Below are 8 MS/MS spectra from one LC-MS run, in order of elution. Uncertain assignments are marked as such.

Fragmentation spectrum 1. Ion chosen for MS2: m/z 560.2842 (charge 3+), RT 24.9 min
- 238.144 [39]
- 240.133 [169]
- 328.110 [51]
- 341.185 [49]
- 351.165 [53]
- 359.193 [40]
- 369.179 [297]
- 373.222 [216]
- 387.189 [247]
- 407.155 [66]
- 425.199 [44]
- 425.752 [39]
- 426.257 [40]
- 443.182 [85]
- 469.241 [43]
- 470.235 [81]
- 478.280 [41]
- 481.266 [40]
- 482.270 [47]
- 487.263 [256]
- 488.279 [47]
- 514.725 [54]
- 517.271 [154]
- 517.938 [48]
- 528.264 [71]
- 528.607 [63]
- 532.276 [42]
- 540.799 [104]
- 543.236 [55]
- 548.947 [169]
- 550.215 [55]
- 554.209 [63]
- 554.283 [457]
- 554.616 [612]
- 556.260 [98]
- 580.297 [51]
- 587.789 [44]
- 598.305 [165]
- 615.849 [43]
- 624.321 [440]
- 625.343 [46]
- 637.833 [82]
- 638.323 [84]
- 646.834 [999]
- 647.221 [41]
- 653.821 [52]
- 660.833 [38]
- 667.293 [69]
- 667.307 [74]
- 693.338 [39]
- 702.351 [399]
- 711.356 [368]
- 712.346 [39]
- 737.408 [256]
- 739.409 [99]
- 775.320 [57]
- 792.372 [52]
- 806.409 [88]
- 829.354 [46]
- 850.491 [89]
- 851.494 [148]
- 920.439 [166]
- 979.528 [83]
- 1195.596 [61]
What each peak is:
373.222 y3+
487.263 y4+
624.321 y5+
737.408 y6+
850.491 y7+
425.752 y7++
540.799 y9++
1195.596 y10+
598.305 y10++
646.834 y11++
711.356 y12++
517.271 y13+++
387.189 b3+
829.354 b7+
528.264 b9++
653.821 b11++
702.351 b12++
470.235 y4-NH3+
488.279 y8-H2O++
532.276 y9-NH3++
637.833 y11-H2O++
638.323 y11-NH3++
240.133 b2-H2O+
369.179 b3-H2O+
587.789 b10-H2O++
693.338 b12-H2O++
359.193 a3+
554.283 precursor-H2O+++
554.616 precursor-NH3+++
443.182 internal-PDSE[Methyl]
478.280 internal-ILHN
556.260 internal-PDSE[Methyl]I
426.257 y7++ 13C
Proposed sequence: EKEPDSE[Methyl]ILHNPTR
Confidence: 50%
Other possibilities: EKEPD[Methyl]SEILHNPTR, 35%

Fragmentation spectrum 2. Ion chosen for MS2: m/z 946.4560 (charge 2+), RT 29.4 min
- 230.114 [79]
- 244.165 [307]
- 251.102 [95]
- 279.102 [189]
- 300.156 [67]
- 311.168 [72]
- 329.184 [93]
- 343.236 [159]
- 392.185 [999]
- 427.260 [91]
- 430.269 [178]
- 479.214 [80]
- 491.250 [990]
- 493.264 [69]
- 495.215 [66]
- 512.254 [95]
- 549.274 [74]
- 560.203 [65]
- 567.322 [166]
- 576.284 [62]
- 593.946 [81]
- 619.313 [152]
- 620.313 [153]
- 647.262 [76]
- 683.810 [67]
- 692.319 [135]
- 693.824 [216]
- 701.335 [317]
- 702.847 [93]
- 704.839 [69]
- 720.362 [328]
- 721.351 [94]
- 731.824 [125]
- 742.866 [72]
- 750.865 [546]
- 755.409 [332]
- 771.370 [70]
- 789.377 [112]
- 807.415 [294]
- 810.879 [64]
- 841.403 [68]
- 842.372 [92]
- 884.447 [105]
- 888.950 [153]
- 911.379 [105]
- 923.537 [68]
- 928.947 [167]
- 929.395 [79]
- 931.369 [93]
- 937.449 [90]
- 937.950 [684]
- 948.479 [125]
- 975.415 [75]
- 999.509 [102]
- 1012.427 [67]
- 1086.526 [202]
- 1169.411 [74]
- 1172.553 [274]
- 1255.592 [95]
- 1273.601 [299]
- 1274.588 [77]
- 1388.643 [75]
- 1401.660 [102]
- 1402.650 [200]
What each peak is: nothing assigned
Proposed sequence: no confident match

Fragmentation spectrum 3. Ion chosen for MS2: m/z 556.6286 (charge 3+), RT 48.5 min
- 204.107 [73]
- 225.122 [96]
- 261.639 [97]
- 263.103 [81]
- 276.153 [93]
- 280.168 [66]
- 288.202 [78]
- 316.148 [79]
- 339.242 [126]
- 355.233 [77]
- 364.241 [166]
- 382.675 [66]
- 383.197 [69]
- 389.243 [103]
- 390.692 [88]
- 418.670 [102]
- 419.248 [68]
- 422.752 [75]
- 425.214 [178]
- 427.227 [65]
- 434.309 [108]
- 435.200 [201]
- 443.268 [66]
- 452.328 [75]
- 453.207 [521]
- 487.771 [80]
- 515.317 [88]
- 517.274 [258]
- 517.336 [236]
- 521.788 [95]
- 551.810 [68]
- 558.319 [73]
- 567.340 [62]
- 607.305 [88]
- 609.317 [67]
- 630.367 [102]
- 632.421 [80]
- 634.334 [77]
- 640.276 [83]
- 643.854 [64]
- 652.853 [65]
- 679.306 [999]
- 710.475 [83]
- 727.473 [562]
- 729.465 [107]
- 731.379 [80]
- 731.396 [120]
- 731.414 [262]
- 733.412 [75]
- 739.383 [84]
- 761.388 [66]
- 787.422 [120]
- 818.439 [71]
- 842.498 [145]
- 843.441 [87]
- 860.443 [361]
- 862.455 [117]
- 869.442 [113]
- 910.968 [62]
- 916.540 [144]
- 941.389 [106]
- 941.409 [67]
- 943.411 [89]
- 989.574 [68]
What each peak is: nothing assigned
Proposed sequence: no confident match

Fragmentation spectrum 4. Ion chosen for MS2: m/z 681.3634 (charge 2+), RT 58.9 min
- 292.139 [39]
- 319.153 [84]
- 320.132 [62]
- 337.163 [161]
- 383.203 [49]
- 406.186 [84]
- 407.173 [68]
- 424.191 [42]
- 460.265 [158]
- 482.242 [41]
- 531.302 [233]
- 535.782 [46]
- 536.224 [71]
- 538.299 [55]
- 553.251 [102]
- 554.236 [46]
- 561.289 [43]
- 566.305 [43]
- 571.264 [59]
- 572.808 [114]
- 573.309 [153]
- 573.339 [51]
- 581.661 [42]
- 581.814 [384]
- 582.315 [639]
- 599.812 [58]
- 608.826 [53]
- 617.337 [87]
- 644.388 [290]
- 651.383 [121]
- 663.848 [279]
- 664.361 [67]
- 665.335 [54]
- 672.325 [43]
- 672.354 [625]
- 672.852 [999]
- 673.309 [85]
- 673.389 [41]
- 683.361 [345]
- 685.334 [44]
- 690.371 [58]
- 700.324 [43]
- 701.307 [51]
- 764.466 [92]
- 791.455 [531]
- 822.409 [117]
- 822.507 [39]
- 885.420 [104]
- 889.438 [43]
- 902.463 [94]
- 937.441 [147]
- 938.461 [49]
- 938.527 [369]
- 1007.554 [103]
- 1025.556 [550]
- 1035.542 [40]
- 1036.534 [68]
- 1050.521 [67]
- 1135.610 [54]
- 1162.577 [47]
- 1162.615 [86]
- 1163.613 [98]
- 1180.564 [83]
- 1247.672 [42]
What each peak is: nothing assigned
Proposed sequence: none found

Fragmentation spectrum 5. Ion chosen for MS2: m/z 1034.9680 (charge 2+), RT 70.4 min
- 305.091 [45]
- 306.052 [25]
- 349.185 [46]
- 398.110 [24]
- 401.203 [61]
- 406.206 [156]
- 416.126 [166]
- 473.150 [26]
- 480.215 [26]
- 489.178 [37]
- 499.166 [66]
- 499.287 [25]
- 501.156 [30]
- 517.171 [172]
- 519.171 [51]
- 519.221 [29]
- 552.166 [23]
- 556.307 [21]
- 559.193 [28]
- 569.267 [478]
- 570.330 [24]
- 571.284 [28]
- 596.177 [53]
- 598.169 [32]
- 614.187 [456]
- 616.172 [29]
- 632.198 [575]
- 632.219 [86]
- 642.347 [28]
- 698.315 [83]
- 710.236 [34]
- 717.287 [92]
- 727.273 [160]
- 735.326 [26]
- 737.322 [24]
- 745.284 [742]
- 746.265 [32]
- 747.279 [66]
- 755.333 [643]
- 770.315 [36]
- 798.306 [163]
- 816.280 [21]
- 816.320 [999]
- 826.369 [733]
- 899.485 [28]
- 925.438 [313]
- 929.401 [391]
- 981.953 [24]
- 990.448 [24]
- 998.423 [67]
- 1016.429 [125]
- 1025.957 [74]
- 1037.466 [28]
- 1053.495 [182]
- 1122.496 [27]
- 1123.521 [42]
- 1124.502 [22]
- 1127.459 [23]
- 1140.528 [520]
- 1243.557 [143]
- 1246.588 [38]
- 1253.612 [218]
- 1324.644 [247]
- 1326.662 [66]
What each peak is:
349.185 y3+
406.206 y4+
569.267 y5+
698.315 y6+
755.333 y7+
826.369 y8+
925.438 y9+
1053.495 y10+
1140.528 y11+
1253.612 y12+
1324.644 y13+
305.091 b3+
416.126 b4+
517.171 b5+
632.198 b6+
745.284 b7+
816.320 b8+
929.401 b9+
1016.429 b10+
1243.557 b12+
737.322 y7-H2O+
398.110 b4-H2O+
499.166 b5-H2O+
614.187 b6-H2O+
727.273 b7-H2O+
798.306 b8-H2O+
998.423 b10-H2O+
1127.459 b11-NH3+
489.178 a5+
717.287 a7+
1025.957 precursor-H2O++
401.203 internal-TDLA
Proposed sequence: C[Carbamidomethyl]SGQ[Ammonia-loss]TDLALSQVAGEYGSSR
Confidence: 75%

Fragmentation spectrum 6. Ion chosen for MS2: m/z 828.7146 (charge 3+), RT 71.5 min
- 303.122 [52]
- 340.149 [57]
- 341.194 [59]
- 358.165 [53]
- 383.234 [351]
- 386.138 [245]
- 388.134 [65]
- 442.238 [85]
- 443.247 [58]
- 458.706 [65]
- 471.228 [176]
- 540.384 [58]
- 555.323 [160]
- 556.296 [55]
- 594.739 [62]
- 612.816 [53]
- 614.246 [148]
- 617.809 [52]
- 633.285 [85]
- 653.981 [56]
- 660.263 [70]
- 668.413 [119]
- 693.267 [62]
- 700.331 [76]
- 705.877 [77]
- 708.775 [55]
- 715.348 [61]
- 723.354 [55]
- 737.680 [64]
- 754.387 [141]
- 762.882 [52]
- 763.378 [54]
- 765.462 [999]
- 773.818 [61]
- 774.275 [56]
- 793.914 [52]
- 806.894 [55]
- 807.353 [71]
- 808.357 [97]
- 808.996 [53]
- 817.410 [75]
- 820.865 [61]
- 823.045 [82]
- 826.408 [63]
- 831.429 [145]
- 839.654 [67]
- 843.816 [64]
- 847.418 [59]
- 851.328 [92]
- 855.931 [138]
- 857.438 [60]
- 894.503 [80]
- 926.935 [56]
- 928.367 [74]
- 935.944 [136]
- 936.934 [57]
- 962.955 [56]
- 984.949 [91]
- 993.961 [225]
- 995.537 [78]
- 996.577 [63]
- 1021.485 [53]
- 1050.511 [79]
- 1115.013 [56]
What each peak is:
341.194 y3+
442.238 y4+
555.323 y5+
668.413 y6+
765.462 y7+
383.234 y7++
894.503 y8+
995.537 y9+
612.816 y11++
762.882 y14++
855.931 y15++
935.944 y16++
700.331 y18+++
386.138 b3+
614.246 b5+
774.275 b6+
754.387 y14-NH3++
847.418 y15-NH3++
926.935 y16-H2O++
984.949 y17-NH3++
851.328 b14-H2O++
823.045 precursor-NH3+++
763.378 y14++ 13C
Proposed sequence: C[Pyro-carbamidomethyl]IELDC[Carbamidomethyl]WDGKNDTEPIITHGK
Confidence: 70%

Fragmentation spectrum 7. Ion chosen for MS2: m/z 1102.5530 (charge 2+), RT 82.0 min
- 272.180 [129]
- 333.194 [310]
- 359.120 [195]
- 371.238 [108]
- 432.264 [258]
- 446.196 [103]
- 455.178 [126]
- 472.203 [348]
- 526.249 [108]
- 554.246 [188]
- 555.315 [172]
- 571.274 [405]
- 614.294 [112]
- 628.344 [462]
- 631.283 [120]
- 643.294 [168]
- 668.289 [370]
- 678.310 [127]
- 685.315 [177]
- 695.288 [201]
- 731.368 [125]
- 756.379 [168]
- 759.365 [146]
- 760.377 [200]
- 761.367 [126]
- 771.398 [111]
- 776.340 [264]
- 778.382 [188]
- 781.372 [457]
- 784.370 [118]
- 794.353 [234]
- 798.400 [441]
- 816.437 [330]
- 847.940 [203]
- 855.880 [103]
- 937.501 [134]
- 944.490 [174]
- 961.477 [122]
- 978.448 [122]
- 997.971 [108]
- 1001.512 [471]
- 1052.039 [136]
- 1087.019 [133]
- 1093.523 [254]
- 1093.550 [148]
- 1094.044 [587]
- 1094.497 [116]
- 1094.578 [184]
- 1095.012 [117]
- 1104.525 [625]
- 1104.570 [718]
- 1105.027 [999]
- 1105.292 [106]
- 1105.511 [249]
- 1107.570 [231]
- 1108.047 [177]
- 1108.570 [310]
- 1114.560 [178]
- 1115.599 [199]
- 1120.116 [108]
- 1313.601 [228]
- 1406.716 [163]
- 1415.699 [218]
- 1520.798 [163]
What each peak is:
333.194 y2+
432.264 y3+
816.437 y8+
944.490 y9+
1001.512 y10+
359.120 b3+
472.203 b4+
571.274 b5+
685.315 b6+
798.400 b7+
628.344 y6-NH3+
455.178 b4-NH3+
554.246 b5-NH3+
668.289 b6-NH3+
781.372 b7-NH3+
Proposed sequence: QDDLVNIC[Carbamidomethyl]ELGQGNGGVVWK picked at isotope +3
Confidence: 99%
Matched intensity: 32%; Cleavages seen: 10 of 19

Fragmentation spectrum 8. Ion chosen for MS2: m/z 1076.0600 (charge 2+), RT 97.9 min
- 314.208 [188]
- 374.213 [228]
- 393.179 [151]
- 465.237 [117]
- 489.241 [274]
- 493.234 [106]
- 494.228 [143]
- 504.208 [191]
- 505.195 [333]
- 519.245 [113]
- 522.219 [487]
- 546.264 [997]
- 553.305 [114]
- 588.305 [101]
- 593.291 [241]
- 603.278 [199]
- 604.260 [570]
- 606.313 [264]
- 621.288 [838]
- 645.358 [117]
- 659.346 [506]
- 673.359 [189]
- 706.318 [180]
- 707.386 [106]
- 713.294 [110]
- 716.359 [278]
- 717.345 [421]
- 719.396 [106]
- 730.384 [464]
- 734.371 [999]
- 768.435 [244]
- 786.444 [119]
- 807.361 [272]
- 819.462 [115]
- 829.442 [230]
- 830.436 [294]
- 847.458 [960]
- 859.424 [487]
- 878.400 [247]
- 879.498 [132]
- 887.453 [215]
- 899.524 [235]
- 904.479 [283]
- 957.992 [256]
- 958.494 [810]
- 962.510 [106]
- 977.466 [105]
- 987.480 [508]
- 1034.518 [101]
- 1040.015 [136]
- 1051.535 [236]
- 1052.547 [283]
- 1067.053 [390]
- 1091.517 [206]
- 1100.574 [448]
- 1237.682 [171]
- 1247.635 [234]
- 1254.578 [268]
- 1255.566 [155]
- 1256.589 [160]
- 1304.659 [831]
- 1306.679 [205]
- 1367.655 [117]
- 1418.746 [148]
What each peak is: nothing assigned
Proposed sequence: no reliable match

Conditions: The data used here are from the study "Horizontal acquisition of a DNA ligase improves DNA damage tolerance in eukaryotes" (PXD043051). Species: Adineta vaga. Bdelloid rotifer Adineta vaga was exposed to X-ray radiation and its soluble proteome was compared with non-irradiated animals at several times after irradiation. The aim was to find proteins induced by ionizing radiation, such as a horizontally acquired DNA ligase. The digest was prepared with trypsin. Instrument of acquisition: timsTOF Pro.